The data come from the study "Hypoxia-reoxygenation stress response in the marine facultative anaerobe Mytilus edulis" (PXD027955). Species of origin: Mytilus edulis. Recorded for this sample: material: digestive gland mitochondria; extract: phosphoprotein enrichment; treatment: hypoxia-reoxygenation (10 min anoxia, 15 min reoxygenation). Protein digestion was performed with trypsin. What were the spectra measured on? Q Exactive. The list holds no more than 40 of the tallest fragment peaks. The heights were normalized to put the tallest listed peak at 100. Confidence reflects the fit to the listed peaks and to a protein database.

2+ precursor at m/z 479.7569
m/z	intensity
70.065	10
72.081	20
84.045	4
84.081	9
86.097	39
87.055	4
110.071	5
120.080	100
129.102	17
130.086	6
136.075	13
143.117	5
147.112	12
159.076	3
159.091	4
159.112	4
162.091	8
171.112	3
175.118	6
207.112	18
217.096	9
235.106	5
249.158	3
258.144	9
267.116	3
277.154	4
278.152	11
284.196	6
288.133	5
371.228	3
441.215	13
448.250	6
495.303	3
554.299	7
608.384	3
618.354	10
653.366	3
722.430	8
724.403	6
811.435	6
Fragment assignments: y1 = 147.112, y2 = 278.152, y3 = 441.215, y4 = 554.299, y5 = 653.366, y6 = 724.403, y7 = 811.435, b2 = 235.106, y1-H2O = 129.102, y1-NH3 = 130.086, b2-H2O = 217.096, b3-H2O = 288.133, a2 = 207.112, internal-AV-CO = 143.117, internal-SA = 159.076, internal-AV = 171.112, internal-IY-CO = 249.158, internal-SAV = 258.144, internal-IY = 277.154, internal-AVI = 284.196, internal-SAVI = 371.228, imm(V) = 72.081, imm(K-NH3) = 84.081, imm(L/I) = 86.097, imm(F) = 120.080, imm(Y) = 136.075
Likeliest peptide: FSAVIYMK (prob. 99%)
Modifications: none
Theoretical neutral mass: 957.4994 Da
Neutral mass: 957.499 Da
Order taken from the database: none